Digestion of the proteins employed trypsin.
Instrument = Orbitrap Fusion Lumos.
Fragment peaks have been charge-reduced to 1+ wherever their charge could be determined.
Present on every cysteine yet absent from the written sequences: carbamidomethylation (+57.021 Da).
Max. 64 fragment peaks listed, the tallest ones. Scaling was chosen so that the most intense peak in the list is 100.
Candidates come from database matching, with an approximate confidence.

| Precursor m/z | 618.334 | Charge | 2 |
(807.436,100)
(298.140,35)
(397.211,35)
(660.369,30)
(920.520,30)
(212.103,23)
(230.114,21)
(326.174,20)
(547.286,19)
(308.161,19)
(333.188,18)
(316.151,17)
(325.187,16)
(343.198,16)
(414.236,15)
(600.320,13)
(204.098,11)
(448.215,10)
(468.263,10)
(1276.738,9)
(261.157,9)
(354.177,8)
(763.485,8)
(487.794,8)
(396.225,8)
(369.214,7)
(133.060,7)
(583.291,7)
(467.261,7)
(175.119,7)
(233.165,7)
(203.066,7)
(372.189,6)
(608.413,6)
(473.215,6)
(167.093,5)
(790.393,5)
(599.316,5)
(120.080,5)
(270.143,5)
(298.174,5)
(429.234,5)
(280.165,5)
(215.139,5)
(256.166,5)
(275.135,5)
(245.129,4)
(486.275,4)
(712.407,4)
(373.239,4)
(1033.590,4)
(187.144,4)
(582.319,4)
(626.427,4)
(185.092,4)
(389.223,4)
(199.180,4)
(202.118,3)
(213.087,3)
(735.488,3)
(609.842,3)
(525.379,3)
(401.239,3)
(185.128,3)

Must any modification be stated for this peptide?
No, there is none to report.

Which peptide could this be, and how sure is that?
DSLIFLVDASR 0.99

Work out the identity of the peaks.
* 807.436 = y7+
* 298.140 = b3-H2O+
* 660.369 = y6+
* 920.520 = y8+
* 547.286 = y5+
* 333.188 = y3+
* 316.151 = b3+
* 448.215 = y4+
* 175.119 = y1+
* 203.066 = b2+
* 120.080 = immonium F
* 429.234 = b4+
* 401.239 = a4+

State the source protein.
X-ray repair cross-complementing protein 6 (Xrcc6, P23475), residues 34 to 44.

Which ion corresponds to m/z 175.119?
The ion y1+ gives the peak at m/z 175.119; it corresponds to the last residue (R), charge 1+.